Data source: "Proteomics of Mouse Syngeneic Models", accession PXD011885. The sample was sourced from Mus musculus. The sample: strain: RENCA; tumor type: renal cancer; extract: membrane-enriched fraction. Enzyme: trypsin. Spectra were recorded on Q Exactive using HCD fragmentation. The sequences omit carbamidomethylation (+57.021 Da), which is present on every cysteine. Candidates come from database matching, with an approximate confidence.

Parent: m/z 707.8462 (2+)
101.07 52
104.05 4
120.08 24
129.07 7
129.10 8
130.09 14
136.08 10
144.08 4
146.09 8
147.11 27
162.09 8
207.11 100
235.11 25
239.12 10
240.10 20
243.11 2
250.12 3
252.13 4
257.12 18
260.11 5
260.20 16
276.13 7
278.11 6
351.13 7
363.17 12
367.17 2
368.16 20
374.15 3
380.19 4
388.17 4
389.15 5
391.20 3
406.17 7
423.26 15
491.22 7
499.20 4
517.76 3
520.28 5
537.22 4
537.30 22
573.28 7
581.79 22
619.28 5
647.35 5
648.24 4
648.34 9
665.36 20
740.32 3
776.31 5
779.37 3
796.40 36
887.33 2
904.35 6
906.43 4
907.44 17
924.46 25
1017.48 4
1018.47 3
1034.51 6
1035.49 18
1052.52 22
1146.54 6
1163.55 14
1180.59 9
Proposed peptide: SFQQQMQNYLK
Probability: 99%
PTMs: none | Monoisotopic mass: 1413.6711 Da | Organism: Mus musculus | Neutral mass: 1413.678 Da
What each peak is: y1 147.11, y2 260.20, y3 423.26, y4 537.30, y5 665.36, y6 796.40, y7 924.46, y8 1052.52, y9 1180.59, b2 235.11, b3 363.17, b4 491.22, b5 619.28, y1-H2O 129.10, y1-NH3 130.09, y4-NH3 520.28, y5-NH3 648.34, y6-NH3 779.37, y7-NH3 907.44, y8-NH3 1035.49, y9-NH3 1163.55, a2 207.11, internal QN 243.11, internal NY-CO 250.12, internal QQ 257.12, internal QM 260.11, internal FQ 276.13, internal NY 278.11, internal MQN 374.15, internal QQM 388.17, internal NYL 391.20, internal QNY 406.17, internal MQNY 537.22, immonium Q 101.07, immonium M 104.05, immonium F 120.08, immonium Y 136.08